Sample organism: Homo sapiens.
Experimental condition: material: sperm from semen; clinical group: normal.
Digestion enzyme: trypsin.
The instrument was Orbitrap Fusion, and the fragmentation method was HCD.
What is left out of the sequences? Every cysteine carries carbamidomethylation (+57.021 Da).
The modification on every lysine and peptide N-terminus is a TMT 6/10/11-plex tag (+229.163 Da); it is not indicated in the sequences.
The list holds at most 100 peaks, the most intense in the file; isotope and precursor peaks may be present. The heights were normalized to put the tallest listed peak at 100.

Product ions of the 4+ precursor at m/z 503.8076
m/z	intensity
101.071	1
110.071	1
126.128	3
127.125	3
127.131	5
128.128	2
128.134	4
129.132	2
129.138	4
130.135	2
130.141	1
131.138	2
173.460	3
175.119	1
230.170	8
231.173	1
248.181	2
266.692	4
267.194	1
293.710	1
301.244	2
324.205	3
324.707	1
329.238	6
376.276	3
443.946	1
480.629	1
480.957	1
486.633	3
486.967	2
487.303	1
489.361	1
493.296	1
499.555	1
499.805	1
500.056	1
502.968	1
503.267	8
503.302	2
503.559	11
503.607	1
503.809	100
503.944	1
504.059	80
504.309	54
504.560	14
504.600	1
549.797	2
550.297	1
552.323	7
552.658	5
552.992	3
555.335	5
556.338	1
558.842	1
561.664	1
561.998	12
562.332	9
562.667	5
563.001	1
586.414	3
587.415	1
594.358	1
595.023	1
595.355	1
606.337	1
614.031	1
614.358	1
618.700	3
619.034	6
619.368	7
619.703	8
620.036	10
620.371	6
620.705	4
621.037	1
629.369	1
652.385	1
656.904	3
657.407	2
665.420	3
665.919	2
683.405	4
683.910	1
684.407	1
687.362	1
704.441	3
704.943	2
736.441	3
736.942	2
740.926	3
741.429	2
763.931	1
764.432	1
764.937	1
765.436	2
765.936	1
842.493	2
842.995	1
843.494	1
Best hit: VPEQPVKEDRK 99%
Elemental formula: C81[13C]12H157N20[15N]3O25; Theoretical neutral mass: 2011.2035 Da; Error: -1.1 ppm; Share of listed intensity explained: 73%; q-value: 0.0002; Protein match: A-kinase anchor protein 3 (AKAP3, O75969); Position in protein: 617-627; Species: Homo sapiens; Neutral mass: 2011.201 Da; Residues the ladder does not order: P2-E3, P5-E8
Annotated peaks: 101.071 = immonium Q; 126.128 = reporter; 127.125 = reporter; 127.131 = reporter; 128.128 = reporter; 128.134 = reporter; 129.132 = reporter; 129.138 = reporter; 130.135 = reporter; 130.141 = reporter; 131.138 = reporter; 230.170 = whole tag; 231.173 = whole tag M+1; 266.692 = y2 2+; 267.194 = y2 2+ M+1; 301.244 = a1; 324.205 = y3 2+; 324.707 = y3 2+ M+1; 329.238 = b1; 376.276 = y1; 443.946 = y7 3+; 486.633 = y8 3+; 486.967 = y8 3+ M+1; 487.303 = y8 3+ M+2; 499.555 = p-NH3 4+; 499.805 = p-NH3 4+ M+1; 500.056 = p-NH3 4+ M+2; 503.809 = p 4+; 504.059 = p 4+ M+1; 504.309 = p 4+ M+2; 504.560 = p 4+ M+3; 555.335 = b3; 556.338 = b3 M+1; 558.842 = y5-NH3 2+; 561.998 = y10 3+; 562.332 = y10 3+ M+1; 562.667 = y10 3+ M+2; 563.001 = y10 3+ M+3; 656.904 = y7-NH3 2+; 657.407 = y7-NH3 2+ M+1; 665.420 = y7 2+; 665.919 = y7 2+ M+1; 740.926 = b9 2+; 741.429 = b9 2+ M+1; 842.493 = y10 2+; 842.995 = y10 2+ M+1; 843.494 = y10 2+ M+2